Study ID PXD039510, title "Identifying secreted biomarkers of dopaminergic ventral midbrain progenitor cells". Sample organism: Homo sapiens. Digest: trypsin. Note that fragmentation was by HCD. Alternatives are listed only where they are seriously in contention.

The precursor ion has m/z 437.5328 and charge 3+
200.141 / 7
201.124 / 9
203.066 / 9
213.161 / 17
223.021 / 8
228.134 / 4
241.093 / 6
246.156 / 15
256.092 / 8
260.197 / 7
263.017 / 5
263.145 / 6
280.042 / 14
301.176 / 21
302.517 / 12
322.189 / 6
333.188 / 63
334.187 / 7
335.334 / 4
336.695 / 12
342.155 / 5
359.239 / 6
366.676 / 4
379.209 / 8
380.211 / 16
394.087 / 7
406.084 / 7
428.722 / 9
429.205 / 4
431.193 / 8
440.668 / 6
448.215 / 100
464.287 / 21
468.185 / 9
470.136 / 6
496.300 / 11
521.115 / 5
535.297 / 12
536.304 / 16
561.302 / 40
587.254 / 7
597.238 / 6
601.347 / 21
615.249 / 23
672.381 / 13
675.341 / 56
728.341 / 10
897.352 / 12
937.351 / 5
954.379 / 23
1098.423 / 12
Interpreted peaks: [(246.156, "y2"), (333.188, "y3"), (448.215, "y4"), (561.302, "y5"), (675.341, "y6"), (897.352, "y7"), (954.379, "y8"), (1098.423, "y10"), (213.161, "b2"), (431.193, "y4-NH3"), (440.668, "y7-NH3^2"), (937.351, "y8-NH3"), (200.141, "internal-NL-CO"), (203.066, "internal-DS"), (228.134, "internal-NL"), (280.042, "internal-GC[Cysteinyl]"), (394.087, "internal-GC[Cysteinyl]N")]
Interpretation: VIGSGC[Cysteinyl]NLDSAR (0.90)
Modified residues: cysteinylation on C6
Chemical formula: C50H87N17O20S2
Theoretical neutral mass: 1309.5755 Da
Intensity explained: 54%
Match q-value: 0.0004
Neutral mass: 1309.577 Da
Order not shown by the fragments: V1-I2, G3-S4, A11-R12